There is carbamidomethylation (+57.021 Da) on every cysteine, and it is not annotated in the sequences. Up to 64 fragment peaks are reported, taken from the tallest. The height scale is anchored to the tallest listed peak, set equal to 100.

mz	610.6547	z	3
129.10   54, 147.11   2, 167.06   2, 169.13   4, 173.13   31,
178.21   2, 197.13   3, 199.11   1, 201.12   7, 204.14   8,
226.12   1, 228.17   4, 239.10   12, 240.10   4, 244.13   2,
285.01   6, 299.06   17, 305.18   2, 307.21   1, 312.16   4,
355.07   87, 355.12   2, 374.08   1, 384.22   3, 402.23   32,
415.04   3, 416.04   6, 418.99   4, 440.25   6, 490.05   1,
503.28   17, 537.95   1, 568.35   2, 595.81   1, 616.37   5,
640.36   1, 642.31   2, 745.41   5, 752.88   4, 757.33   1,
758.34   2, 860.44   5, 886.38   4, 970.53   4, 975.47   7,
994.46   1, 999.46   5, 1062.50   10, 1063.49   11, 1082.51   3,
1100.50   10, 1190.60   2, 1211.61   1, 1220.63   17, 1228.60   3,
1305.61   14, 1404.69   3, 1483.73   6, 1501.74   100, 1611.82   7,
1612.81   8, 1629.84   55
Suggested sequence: TVKPVDKSDDEITPTGK, 99%
Elemental formula: C78H132N20O30; Monoisotopic mass: 1828.9418 Da; Bonds covered: 15 of 16; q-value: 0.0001; Protein match: Protein DIS3 homolog (LOC113500872, A0A7E5WAB7); Species: Trichoplusia ni; Measured neutral mass: 1828.942 Da; Residues whose order the peaks leave open: T1-V2
Fragment assignments: 129.10 -> y_1-H2O, 147.11 -> y_1, 169.13 -> int(PV-CO), 173.13 -> a_2, 197.13 -> int(PV), 199.11 -> int(TP), 201.12 -> b_2, 204.14 -> y_2, 228.17 -> int(VK), 244.13 -> int(DK), 305.18 -> y_3, 312.16 -> int(PVD), 384.22 -> y_4-H2O, 402.23 -> y_4, 440.25 -> int(KPVD), 503.28 -> y_5, 595.81 -> y_11 2+, 616.37 -> y_6, 640.36 -> b_6, 642.31 -> int(PVDKSD), 745.41 -> y_7, 860.44 -> y_8, 970.53 -> b_9, 975.47 -> y_9, 1062.50 -> y_10, 1190.60 -> y_11, 1305.61 -> y_12, 1404.69 -> y_13, 1483.73 -> y_14-H2O, 1501.74 -> y_14, 1611.82 -> y_15-H2O, 1612.81 -> y_15-NH3, 1629.84 -> y_15

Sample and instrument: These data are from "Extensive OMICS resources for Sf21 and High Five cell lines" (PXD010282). Species in the dataset: Spodoptera frugiperda and Trichoplusia ni. Sample conditions: strain: High Five; material: cells; extract: tryptic peptides, high pH reversed-phase prefractionated; method: MaxQuant Andromeda peak list, HCD FTMS. The digestion used trypsin. Peaks come from MaxQuant's processed lists, in which most multiply charged fragments are given as 1+.